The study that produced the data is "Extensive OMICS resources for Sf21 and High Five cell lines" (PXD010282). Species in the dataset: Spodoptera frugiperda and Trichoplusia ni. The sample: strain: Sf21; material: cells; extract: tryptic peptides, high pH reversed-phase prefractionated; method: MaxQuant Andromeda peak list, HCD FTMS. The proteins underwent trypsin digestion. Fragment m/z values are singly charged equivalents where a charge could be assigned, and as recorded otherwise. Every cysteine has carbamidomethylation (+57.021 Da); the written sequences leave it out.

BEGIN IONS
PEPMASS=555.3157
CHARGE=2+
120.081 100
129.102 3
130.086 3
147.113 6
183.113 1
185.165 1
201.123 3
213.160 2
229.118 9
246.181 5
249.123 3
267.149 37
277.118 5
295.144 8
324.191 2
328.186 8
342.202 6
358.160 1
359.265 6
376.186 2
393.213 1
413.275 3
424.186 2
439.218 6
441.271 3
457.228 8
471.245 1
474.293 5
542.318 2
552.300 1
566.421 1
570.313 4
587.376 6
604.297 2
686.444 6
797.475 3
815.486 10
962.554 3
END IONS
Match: FFEVLDLVK [very strong]
Modifications: none; Formula: C55H84N10O14; Precursor mass error: -0.0 ppm; Matched intensity: 92%; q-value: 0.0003; Order taken from the database: none
Annotated peaks:
| m/z | ion |
|---|---|
| 120.081 | imm F |
| 129.102 | y1-H2O |
| 130.086 | y1-NH3 |
| 147.113 | y1 |
| 185.165 | VL-CO internal |
| 201.123 | EV-CO internal |
| 213.160 | VL internal |
| 229.118 | EV internal |
| 246.181 | y2 |
| 249.123 | FE-CO internal |
| 267.149 | a2 |
| 277.118 | FE internal |
| 295.144 | b2 |
| 324.191 | EVL-H2O internal |
| 328.186 | VLD internal |
| 342.202 | EVL internal |
| 359.265 | y3 |
| 376.186 | FEV internal |
| 424.186 | b3 |
| 441.271 | VLDL internal |
| 457.228 | EVLD internal |
| 474.293 | y4 |
| 587.376 | y5 |
| 686.444 | y6 |
| 797.475 | y7-H2O |
| 815.486 | y7 |
| 962.554 | y8 |